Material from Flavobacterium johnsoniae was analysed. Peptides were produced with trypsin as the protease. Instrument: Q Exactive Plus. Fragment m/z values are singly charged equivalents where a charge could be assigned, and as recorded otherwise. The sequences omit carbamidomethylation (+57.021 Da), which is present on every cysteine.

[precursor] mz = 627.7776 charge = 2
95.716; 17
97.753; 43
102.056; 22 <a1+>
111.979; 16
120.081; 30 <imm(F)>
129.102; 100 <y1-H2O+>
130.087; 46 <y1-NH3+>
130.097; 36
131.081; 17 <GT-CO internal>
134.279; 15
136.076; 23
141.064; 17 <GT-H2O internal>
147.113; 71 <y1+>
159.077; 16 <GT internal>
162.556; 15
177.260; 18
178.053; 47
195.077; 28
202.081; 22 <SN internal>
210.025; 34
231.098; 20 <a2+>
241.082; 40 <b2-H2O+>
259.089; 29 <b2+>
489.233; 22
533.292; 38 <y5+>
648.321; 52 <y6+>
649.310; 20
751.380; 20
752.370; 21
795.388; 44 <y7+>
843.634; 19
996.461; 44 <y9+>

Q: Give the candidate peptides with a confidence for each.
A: EESNFDEGTVK [0.99]

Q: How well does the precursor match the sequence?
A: The computed m/z is 627.7779; the error is therefore -0.4 ppm.

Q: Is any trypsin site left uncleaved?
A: Zero missed sites.